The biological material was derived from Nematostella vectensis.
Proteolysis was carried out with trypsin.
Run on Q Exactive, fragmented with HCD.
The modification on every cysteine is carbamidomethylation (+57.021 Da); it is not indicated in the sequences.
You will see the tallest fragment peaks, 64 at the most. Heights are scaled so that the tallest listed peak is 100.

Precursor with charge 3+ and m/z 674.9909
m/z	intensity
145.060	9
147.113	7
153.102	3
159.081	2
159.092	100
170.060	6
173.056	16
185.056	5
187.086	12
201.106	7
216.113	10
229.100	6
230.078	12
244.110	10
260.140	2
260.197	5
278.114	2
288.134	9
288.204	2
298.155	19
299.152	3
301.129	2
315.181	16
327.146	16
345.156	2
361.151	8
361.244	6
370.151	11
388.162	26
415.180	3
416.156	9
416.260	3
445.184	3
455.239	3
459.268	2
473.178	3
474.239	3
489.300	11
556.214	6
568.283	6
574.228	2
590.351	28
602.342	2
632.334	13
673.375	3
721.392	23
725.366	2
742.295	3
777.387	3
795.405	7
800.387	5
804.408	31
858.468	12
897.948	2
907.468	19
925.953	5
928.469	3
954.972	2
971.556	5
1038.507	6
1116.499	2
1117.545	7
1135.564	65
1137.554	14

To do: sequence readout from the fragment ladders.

For precursor m/z 674.9909 and charge 3+: neutral mass 2021.951 Da.

In the y series, reading runs from the C-terminus and begins at water plus a proton (19.018):
y1 147.113: +128.095 = K
y2 260.197: +113.084 = L/I
y3 361.244: +101.047 = T
y? 489.300: +128.056 = a gap that may be Q, or A + G (this step gives no order)
y? 590.351: +101.051 = T
y? 721.392: +131.041 = M
y? 907.468: +186.076 = W
y? 1038.507: +131.039 = M
y? 1135.564: +97.057 = P
What is left from the last y ion to MH+: 887.39 = an unread stretch

Series: b; read from: N-terminus; start: a proton (1.007):
b2 173.056: +172.049 = a gap that may be D + G (this step gives no order)
b3 230.078: +57.022 = G
b4 416.156: +186.078 = W
b5 473.178: +57.022 = G
b6 574.228: +101.050 = T
b? 1116.499: +542.271 = an unread stretch

Given the precursor mass, the b ion at 574.228 and the y ion at 1135.564 break bonds that are 314.17 apart: a gap that may be K + W (this step gives no order)

Together the steps give <gap 172.049>GWGT<gap 314.17>PMWMT<gap 128.056>TLK, with each open stretch written as its mass. L stands for leucine or isoleucine, which have the same mass.

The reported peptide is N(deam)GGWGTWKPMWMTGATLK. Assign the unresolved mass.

N(deam)G weighs 172.048, for the gap of 172.049.
WK weighs 314.174, for the gap of 314.17.
GA weighs 128.059, for the gap of 128.056.
Peptide mass: 2021.949 Da (calculated).

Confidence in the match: firm
What each peak is:
mz,ion
145.060,a2+
147.113,y1+
159.092,imm. W
173.056,b2+
201.106,int(PM-CO)
216.113,int(GW-CO)
229.100,int(PM)
230.078,b3+
244.110,int(GW)
260.140,int(TW-CO)
260.197,y2+
288.134,int(TW)
301.129,int(GGW)
315.181,int(WK)
327.146,int(WGT-H2O)
345.156,int(WGT)
361.244,y3+
388.162,a4+
415.180,int(PMW)
416.156,b4+
445.184,a5+
473.178,b5+
489.300,y5+
556.214,b6-H2O+
568.283,y10++
574.228,b6+
590.351,y6+
632.334,y11++
721.392,y7+
725.366,y12++
742.295,b7-H2O+
795.405,y14-H2O++
804.408,y14++
907.468,y8+
925.953,y16++
1038.507,y9+
1116.499,b10+
1117.545,y10-H2O+
1135.564,y10+